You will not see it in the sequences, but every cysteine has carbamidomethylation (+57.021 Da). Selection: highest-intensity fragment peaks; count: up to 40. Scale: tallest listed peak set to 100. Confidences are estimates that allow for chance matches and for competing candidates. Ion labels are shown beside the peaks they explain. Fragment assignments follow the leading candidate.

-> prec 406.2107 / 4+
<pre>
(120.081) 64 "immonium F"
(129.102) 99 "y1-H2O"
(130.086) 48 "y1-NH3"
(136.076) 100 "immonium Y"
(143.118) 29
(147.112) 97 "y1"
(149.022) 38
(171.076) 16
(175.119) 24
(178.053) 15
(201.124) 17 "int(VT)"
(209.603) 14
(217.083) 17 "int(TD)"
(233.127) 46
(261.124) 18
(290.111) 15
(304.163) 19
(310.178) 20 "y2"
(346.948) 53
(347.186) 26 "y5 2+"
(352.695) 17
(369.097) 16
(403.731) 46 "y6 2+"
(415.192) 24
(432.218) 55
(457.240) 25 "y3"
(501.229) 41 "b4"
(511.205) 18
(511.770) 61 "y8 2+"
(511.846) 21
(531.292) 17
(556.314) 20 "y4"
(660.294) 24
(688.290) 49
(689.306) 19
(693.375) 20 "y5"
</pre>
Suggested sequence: NKEEVTDLHVFYK (99%)
Matched intensity: 56%; Order not shown by the fragments: N1-E4, T6-D7

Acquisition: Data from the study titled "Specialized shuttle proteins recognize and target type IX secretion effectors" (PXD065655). Species: Flavobacterium johnsoniae. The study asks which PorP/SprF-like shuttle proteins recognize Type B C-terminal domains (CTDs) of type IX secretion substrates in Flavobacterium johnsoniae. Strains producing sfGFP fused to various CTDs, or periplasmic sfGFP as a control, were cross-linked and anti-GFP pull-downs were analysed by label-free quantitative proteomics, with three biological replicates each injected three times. Experimental condition: strain: CJ1827 (streptomycin-resistant derivative of ATCC 17061); material: cell lysate; medium: Casitone Yeast Extract (CYE); extract: anti-GFP co-immunoprecipitation after DSSO cross-linking. The sample was digested using trypsin. What were the spectra measured on? Q Exactive Plus. These are deconvoluted peaks, so an ion of higher charge, the precursor included, can appear at its 1+ m/z.